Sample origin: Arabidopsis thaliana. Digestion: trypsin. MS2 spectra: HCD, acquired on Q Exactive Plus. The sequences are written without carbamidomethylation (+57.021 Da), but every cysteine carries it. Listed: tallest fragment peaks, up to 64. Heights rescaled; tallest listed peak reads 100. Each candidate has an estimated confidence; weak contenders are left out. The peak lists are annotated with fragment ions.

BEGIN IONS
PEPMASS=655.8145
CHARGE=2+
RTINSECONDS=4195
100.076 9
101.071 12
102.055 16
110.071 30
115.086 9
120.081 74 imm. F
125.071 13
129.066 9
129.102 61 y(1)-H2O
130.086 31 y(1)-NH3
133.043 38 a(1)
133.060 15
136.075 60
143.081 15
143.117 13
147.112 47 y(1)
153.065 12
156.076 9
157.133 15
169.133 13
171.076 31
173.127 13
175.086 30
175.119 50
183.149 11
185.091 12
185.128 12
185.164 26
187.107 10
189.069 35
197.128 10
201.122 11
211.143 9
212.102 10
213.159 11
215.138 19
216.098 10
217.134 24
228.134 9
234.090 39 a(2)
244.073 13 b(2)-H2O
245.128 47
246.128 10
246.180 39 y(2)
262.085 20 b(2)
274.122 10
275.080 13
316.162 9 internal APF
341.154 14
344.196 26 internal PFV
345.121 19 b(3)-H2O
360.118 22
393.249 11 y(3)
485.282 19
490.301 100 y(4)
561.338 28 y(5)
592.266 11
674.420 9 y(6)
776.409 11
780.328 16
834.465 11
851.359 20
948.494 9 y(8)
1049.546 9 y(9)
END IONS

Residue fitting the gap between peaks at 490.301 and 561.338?
Subtraction gives 71.037, which matches the residue mass of alanine (A) (71.037).

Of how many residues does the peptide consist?
11 residues long.

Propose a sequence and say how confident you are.
CTTNCLAPFVK, confident

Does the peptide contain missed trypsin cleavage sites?
Missed sites: 0.

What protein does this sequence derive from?
Glyceraldehyde-3-phosphate dehydrogenase GAPA1, chloroplastic (GAPA1, P25856), residues 213 to 223; number of other genes with the same peptide: 3.

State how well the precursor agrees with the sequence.
Taking 655.8152 as the calculated m/z, the error equals -1.1 ppm.